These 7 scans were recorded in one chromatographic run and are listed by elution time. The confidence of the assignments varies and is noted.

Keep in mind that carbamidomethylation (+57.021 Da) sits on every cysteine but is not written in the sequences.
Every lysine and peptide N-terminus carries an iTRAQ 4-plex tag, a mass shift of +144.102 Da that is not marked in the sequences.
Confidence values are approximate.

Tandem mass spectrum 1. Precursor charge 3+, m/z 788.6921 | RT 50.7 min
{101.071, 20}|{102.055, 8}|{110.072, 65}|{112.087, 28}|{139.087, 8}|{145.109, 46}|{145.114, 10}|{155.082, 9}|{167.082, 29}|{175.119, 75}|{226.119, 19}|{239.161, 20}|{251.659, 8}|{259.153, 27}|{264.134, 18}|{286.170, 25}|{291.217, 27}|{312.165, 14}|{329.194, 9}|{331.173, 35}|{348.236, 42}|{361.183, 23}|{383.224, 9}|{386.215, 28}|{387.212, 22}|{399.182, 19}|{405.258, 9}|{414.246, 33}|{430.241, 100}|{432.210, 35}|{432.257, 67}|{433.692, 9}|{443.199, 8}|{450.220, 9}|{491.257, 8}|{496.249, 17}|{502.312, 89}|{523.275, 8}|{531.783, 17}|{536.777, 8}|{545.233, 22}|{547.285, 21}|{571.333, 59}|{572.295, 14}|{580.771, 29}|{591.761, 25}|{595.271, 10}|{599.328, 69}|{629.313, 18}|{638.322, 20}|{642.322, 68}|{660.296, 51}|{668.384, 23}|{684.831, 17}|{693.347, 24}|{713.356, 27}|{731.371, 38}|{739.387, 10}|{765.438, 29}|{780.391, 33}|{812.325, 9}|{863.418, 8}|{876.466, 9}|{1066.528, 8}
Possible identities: {"ADHRSS[Phospho]PNVANQPPS[Phospho]PGGK": "weak", "ADHRS[Phospho]SPNVANQPPS[Phospho]PGGK": "very weak"}
Too few site-determining ions to place the modification firmly.
Peak labels (first sequence): 101.071: imm. Q; 110.072: imm. H; 112.087: imm. R-NH3; 145.109: cleaved tag; 251.659: y4++; 286.170: y5-H3PO4++; 291.217: y1; 331.173: b2; 348.236: y2; 383.224: y7-H3PO4++; 405.258: y3; 432.210: y7++; 450.220: b3-H2O; 496.249: internal PNVAN; 502.312: y4; 545.233: b8++; 571.333: y5-H3PO4; 629.313: y11-H2O++; 638.322: y11++; 668.384: y6-H3PO4; 765.438: y7-H3PO4; 780.391: b6-H3PO4; 863.418: y7

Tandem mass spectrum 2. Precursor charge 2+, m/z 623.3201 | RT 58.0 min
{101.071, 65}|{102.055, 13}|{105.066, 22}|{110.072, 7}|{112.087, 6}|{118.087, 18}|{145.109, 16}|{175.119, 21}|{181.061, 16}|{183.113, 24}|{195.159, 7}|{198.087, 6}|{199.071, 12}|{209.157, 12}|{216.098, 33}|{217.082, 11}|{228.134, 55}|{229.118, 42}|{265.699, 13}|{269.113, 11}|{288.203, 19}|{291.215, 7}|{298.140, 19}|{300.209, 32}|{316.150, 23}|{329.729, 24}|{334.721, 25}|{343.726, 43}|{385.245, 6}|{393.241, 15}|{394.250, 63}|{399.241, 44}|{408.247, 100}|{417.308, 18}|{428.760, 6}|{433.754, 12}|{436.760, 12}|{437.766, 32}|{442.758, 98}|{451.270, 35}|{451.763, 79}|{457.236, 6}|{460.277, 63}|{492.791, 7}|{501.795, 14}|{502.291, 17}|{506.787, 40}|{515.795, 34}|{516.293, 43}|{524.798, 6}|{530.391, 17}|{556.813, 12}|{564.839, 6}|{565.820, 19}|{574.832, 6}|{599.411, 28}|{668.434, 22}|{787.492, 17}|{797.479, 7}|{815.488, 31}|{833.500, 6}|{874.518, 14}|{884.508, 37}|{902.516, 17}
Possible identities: {"KLS[Phospho]SESQV": "strong", "KLSS[Phospho]ESQV": "very weak"}
Too few site-determining ions to place the modification firmly.
Precursor error: -0.1 ppm
Peak labels (first sequence): 101.071: imm. Q; 102.055: imm. E; 118.087: y1; 145.109: cleaved tag; 228.134: y2-H2O; 229.118: y2-NH3; 316.150: y3-NH3; 343.726: b4-H3PO4++; 408.247: b5-H3PO4++; 417.308: b1; 451.763: b6-H3PO4++; 457.236: b5++; 515.795: b7-H3PO4++; 516.293: b7-H3PO4++ isotope; 530.391: b2; 599.411: b3-H3PO4; 815.488: b5-H3PO4; 902.516: b6-H3PO4

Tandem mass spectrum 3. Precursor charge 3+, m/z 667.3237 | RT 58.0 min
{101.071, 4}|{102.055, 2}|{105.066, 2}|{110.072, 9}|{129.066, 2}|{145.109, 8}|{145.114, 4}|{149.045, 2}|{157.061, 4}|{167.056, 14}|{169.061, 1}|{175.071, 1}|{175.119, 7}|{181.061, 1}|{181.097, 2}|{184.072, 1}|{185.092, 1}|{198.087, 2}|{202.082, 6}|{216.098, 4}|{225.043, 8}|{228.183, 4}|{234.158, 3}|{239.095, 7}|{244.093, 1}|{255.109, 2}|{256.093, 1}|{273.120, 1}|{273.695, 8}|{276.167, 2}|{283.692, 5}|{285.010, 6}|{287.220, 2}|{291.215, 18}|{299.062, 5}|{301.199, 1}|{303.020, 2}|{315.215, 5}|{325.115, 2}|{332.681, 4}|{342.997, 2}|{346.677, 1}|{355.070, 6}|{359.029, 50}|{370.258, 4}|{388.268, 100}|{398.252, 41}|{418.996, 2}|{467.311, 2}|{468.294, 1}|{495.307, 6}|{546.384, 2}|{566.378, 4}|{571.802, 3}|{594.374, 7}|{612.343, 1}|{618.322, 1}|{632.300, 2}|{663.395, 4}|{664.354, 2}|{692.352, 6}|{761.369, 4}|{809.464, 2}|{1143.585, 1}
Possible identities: {"AVT[Phospho]PVSQGSNSSSADPK": "strong"}
Precursor error: -0.5 ppm | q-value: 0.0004
Peak labels: 101.071: imm. Q; 145.109: cleaved tag; 157.061: internal SS-H2O; 175.071: internal SS; 184.072: internal SN-H2O; 198.087: internal SQ-H2O; 202.082: internal SN; 216.098: internal SQ; 255.109: internal SQG-H2O; 273.120: internal SQG; 287.220: a2; 291.215: y1; 315.215: b2; 370.258: y2-H2O; 388.268: y2; 398.252: b3-H3PO4; 495.307: b4-H3PO4; 594.374: b5-H3PO4; 664.354: a5; 692.352: b5; 761.369: b6-H2O; 809.464: b7-H3PO4

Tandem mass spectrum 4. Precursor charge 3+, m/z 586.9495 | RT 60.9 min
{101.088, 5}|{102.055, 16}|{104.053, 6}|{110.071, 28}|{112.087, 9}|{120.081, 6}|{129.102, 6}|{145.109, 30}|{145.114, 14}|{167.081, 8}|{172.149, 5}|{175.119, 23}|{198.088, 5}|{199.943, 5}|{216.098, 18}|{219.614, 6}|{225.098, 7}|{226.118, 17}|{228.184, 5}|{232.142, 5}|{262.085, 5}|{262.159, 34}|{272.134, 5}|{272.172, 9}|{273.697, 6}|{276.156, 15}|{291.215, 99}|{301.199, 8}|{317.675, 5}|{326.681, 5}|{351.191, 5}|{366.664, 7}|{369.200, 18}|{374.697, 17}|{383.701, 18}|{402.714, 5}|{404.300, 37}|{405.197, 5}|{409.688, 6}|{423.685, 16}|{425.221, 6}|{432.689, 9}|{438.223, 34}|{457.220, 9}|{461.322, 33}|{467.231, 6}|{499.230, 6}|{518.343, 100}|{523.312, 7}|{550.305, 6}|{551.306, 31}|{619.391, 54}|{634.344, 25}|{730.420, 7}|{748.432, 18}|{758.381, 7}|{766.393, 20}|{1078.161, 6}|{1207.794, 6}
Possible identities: {"SHS[Phospho]ITNM[Oxidation]ETGGLK": "very strong"}
Precursor error: +0.2 ppm | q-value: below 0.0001
Peak labels: 102.055: imm. E; 104.053: imm. M; 110.071: imm. H; 145.109: cleaved tag; 198.088: internal TN-H2O; 216.098: internal TN; 219.614: b3-H3PO4++; 232.142: b1; 262.085: internal NM[Oxidation]; 276.156: b4-H3PO4++; 291.215: y1; 326.681: b5-H3PO4++; 351.191: b2-H2O; 366.664: b5-H2O++; 369.200: b2; 383.701: b6-H3PO4++; 404.300: y2; 423.685: b6-H2O++; 432.689: b6++; 438.223: b3-H3PO4; 457.220: b7-H3PO4++; 461.322: y3; 518.343: y4; 551.306: b4-H3PO4; 619.391: y5; 730.420: y6-H2O; 748.432: y6; 766.393: b6-H3PO4

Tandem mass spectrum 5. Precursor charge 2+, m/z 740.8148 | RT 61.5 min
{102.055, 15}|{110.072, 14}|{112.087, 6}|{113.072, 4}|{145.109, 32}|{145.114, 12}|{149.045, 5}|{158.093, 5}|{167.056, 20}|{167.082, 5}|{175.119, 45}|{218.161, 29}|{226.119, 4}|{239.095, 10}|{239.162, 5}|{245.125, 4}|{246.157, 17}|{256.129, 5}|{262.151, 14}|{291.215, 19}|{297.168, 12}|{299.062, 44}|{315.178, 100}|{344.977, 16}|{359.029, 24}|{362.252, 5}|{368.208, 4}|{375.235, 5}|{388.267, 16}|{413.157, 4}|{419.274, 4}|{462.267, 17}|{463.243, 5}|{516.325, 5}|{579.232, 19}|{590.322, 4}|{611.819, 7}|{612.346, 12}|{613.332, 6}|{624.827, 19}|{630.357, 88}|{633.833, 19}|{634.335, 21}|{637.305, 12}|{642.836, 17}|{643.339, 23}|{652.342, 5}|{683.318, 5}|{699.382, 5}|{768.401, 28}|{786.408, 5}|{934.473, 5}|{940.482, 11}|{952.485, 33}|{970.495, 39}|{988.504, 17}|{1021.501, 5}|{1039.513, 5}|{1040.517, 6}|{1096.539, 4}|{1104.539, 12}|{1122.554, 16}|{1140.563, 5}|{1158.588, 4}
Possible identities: {"TS[Phospho]PSSS[Phospho]PASLSR": "strong"}
Precursor error: +1.4 ppm
Peak labels: 112.087: imm. R-NH3; 145.109: cleaved tag; 158.093: y1-NH3; 175.119: y1; 218.161: a1; 245.125: y2-NH3; 246.157: b1; 256.129: internal PAS; 262.151: y2; 315.178: b2-H3PO4; 375.235: y3; 413.157: b2; 462.267: y4; 579.232: b4-H2O; 612.346: y6-H2O; 613.332: y6-NH3; 630.357: y6; 699.382: y7-H3PO4; 786.408: y8-H3PO4; 970.495: y10-H3PO4

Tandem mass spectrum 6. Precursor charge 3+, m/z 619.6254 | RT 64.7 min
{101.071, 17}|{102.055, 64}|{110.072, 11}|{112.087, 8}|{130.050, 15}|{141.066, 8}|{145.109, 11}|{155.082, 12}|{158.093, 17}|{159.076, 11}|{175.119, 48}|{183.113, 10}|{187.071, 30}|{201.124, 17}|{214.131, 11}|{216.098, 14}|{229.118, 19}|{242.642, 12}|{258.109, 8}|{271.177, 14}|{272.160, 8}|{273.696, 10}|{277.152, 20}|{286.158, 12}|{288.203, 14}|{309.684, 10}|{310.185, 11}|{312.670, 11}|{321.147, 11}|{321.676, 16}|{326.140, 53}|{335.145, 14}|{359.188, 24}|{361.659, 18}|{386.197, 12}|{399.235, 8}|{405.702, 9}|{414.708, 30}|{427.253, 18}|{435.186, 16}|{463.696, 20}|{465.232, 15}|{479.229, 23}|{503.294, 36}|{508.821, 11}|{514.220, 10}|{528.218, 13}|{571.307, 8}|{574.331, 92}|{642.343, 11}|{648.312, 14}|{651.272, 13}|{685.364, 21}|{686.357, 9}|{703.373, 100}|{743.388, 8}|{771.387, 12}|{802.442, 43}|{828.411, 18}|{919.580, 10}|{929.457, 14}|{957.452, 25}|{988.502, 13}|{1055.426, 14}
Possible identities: {"RGS[Phospho]GSAEGEVEASQLR": "very strong"}
Precursor error: -0.2 ppm | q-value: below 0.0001
Peak labels: 101.071: imm. Q; 102.055: imm. E; 112.087: imm. R-NH3; 141.066: internal SA-H2O; 145.109: cleaved tag; 158.093: y1-NH3; 159.076: internal SA; 175.119: y1; 187.071: internal EG; 201.124: internal EV-CO; 214.131: b3-H3PO4++; 216.098: internal SQ; 229.118: internal EV; 242.642: b4-H3PO4++; 258.109: internal AEG; 271.177: y2-NH3; 286.158: b5-H3PO4++; 288.203: y2; 321.676: b6-H3PO4++; 326.140: b5-H2O++; 335.145: b5++; 361.659: b6-H2O++; 386.197: b7-H3PO4++; 399.235: y3-NH3; 414.708: b8-H3PO4++; 427.253: b3-H3PO4; 435.186: b7++; 463.696: b8++; 479.229: b9-H3PO4++; 503.294: y4; 528.218: b9++; 571.307: b5-H3PO4; 574.331: y5; 642.343: b6-H3PO4; 651.272: b5-H2O; 685.364: y6-H2O; 703.373: y6; 771.387: b7-H3PO4; 802.442: y7; 828.411: b8-H3PO4; 957.452: b9-H3PO4; 988.502: y9; 1055.426: b9

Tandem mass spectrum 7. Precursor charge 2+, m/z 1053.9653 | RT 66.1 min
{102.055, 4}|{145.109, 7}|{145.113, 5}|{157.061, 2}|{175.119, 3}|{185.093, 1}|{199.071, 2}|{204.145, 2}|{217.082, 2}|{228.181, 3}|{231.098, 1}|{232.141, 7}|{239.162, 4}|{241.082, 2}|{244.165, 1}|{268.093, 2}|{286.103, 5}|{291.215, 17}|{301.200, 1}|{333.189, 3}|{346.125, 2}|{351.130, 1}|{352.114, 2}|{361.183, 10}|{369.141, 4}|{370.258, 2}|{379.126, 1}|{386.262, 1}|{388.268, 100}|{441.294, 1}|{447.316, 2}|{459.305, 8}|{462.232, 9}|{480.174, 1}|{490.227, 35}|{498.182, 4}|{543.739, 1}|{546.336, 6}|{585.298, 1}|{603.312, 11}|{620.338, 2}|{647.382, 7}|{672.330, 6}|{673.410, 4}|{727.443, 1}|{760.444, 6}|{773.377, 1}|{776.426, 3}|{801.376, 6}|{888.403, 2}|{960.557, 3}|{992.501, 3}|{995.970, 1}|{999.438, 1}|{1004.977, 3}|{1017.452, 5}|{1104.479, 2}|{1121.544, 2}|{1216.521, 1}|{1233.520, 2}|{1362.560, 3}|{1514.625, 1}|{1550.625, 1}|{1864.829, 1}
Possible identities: {"SEEIS[Phospho]ESESEETSAPK": "strong", "SEEISES[Phospho]ESEETSAPK": "very weak"}
Too few site-determining ions to place the modification firmly.
Precursor error: +1.3 ppm | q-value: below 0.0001
Peak labels (first sequence): 102.055: imm. E; 145.109: cleaved tag; 199.071: internal ES-H2O; 204.145: a1; 217.082: internal ES; 231.098: internal ET; 232.141: b1; 291.215: y1; 333.189: a2; 346.125: internal ESE; 361.183: b2; 370.258: y2-H2O; 388.268: y2; 441.294: y3-H2O; 459.305: y3; 462.232: a3; 490.227: b3; 546.336: y4; 585.298: b4-H2O; 603.312: b4; 647.382: y5; 672.330: b5-H3PO4; 776.426: y6; 801.376: b6-H3PO4; 888.403: b7-H3PO4; 992.501: y8; 1004.977: parent-H3PO4++; 1017.452: b8-H3PO4; 1104.479: b9-H3PO4; 1121.544: y9; 1233.520: b10-H3PO4; 1362.560: b11-H3PO4

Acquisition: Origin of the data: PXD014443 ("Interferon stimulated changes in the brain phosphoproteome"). Organism of origin: Mus musculus. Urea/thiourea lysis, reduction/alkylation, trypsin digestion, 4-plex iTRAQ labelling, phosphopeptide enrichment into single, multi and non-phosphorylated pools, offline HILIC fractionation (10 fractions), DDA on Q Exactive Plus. Conditions of this sample: material: primary astrocytes; extract: singly phosphorylated peptides; fraction: 2. Digested with trypsin.